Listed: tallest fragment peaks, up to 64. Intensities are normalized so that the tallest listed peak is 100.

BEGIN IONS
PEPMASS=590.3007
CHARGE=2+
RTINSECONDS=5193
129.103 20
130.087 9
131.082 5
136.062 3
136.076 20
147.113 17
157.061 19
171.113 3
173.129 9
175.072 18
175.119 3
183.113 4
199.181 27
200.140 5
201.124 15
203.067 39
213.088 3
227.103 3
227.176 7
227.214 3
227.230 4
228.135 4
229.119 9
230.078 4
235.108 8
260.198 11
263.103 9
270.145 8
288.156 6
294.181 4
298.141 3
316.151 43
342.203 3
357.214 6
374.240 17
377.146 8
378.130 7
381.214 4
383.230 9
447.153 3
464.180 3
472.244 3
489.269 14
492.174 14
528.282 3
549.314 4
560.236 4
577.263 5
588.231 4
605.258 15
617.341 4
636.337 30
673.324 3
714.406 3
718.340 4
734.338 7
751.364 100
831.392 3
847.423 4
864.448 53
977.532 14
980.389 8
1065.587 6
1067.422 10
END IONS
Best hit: SDLIDFDNLK
ID confidence: 99%
Other candidates: nothing close
Chemical formula: C52H82N12O19
Calculated mass: 1178.5819 Da
Precursor error: +4.2 ppm
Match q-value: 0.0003
Organism: Danio rerio
Measured neutral mass: 1178.587 Da
Residues the ladder does not order: S1-D2
Assigned peaks: y_6 751.364, y_7 864.448, b_3 316.151, b_2 203.067, y_5 636.337, LI-28 internal 199.181, y_1-18 129.103, a_2 175.072, y_3 374.240, y_1 147.113, DL-28 internal 201.124, y_8 977.532, DFDN internal 492.174, y_4 489.269, y_2 260.198, DF internal 263.103, y_1-17 130.087, DL internal 229.119, FDN internal 377.146, DF-28 internal 235.108, LI internal 227.176, DFD internal 378.130, y_6-17 734.338, y_3-17 357.214, a_3 288.156, NL-28 internal 200.140, NL internal 228.135, DN internal 230.078, y_7-17 847.423, DLI internal 342.203, y_4-17 472.244, b_3-18 298.141, b_6-18 673.324

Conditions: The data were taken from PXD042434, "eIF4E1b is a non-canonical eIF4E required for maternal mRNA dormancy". This sample is of Danio rerio origin. Proteolytic enzyme: trypsin. Fragmentation type: HCD.